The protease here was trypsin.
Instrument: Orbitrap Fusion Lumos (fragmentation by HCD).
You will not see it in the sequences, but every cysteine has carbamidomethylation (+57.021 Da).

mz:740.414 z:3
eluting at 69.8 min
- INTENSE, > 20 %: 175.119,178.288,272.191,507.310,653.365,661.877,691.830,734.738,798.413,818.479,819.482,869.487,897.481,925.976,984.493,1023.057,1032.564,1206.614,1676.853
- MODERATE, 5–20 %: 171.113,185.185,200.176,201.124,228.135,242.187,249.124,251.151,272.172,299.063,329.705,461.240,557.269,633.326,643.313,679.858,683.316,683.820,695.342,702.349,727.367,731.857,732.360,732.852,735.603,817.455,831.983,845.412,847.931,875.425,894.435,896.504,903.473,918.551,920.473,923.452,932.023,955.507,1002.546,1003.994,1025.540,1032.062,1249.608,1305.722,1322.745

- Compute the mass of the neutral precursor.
  Subtract 1.00728 from the m/z and multiply the result by 3: 2218.220 Da.

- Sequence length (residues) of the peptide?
  Peptide length = 20 residues.

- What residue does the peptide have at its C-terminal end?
  R (arginine).

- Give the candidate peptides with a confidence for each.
  RAEAEALGVPPDLIEDVLRR
Probability correct: 99%

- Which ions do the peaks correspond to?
  - y1, 175.119
- y4++, 272.191
- y5++, 329.705
- y8++, 507.310
- y11, 1322.745
- y11++, 661.877
- y15++, 831.983
- y16++, 896.504
- y17++, 932.023
- y19++, 1032.062
- b5, 557.269
- b8, 798.413
- b9, 897.481
- b12, 1206.614
- b16, 1676.853
- b19++, 1023.057
- y11-NH3, 1305.722
- y11-NH3++, 653.365
- a9, 869.487
- prec-NH3+++, 734.738
- internal LG, 171.113
- y19++ iso1, 1032.564

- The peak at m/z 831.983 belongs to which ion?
  At m/z 831.983 the ion is y15++, which denotes the last 15 residues (ALGVPPDLIEDVLRR), charge 2+.

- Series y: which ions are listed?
  y1, y4, y5, y8, y11, y15, y16, y17 and y19.

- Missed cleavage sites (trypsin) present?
  2; cleavage was missed after R1 and R19.